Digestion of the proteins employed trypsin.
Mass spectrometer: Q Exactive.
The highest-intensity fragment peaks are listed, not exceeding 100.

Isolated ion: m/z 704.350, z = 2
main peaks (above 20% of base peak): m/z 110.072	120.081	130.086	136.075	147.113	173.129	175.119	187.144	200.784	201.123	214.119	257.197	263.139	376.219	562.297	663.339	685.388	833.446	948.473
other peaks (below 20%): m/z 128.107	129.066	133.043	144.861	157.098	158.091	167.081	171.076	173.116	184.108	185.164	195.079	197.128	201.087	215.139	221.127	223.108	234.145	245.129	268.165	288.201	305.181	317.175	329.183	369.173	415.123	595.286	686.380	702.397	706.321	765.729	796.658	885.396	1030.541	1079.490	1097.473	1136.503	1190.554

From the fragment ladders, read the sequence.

The precursor at m/z 704.350, charge 2+, has a neutral mass of 1406.685 Da.

Series: y; read from: C-terminus; start: water plus a proton (19.018):
y1 147.113: +128.095 = K
y2 234.145: +87.032 = S
y3 305.181: +71.036 = A
y4 376.219: +71.038 = A
y5 562.297: +186.078 = W
y6 663.339: +101.042 = T
y8 833.446: +170.107 = tentatively A + V, or G + L/I, order unknown
y9 948.473: +115.027 = D
Delta (MH+ - last y): 459.22 = a stretch of undetermined residues

The b-ion series, read from the N-terminus, with a start of 1.007 (one proton):
b2 201.123: +200.116 = tentatively L/I + S, or T + V, order unknown
b3 329.183: +128.060 = Q

From b 329.183, y 948.473 and the neutral mass: 131.04 = M

These singly charged ions give only part of the sequence: (200.116 Da)QMD(170.107 Da)TWAASK.

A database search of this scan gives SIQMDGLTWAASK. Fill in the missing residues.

- SI: calculated 200.116, observed 200.116
- GL: calculated 170.106, observed 170.107
The whole peptide comes to 1406.686 Da, against 1406.685 measured.

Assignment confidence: 0.99
Assignments:
- 130.086: y1-17
- 147.113: y1
- 173.129: a2
- 201.123: b2
- 234.145: y2
- 305.181: y3
- 329.183: b3
- 376.219: y4
- 562.297: y5
- 595.286: y11-18^2
- 663.339: y6
- 833.446: y8
- 948.473: y9
- 1190.554: y11-17